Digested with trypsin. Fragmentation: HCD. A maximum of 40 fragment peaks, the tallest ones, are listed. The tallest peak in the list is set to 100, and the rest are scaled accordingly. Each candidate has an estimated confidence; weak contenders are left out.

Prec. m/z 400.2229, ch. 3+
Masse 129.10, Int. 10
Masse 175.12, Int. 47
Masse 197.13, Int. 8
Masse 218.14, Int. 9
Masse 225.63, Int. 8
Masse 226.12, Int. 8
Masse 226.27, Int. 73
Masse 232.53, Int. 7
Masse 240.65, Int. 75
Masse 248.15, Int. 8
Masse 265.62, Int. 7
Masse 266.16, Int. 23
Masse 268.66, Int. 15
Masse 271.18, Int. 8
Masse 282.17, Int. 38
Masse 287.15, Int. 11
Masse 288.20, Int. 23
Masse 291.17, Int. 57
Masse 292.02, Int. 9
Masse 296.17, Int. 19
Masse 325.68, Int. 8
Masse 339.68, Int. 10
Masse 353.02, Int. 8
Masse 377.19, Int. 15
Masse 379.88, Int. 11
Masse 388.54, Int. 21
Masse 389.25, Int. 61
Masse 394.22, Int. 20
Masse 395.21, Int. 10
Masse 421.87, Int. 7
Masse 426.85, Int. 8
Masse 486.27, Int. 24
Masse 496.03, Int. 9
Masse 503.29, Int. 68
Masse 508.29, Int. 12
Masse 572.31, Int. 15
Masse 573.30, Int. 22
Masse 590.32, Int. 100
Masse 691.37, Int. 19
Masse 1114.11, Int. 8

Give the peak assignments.
175.12: y1 +R
288.20: y2 +L
389.25: y3 +T
503.29: y4 +N
590.32: y5 +S
691.37: y6 +T
266.16: b2 +HK
395.21: b3 +E
508.29: b4 +L
271.18: y2-NH3
486.27: y4-NH3
572.31: y5-H2O
573.30: y5-NH3
287.15: y5-NH3²⁺
248.15: b2-H2O
377.19: b3-H2O
296.17: b5-H2O²⁺
339.68: b6-H2O²⁺
394.22: p-H2O³⁺

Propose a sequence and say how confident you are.
HKELTSNTLR, 0.99

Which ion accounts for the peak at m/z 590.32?
At m/z 590.32 the ion is y5, which denotes the last 5 residues (SNTLR), charge 1+.

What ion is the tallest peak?
m/z 590.32 corresponds to y5, i.e. the last 5 residues (SNTLR), charge 1+.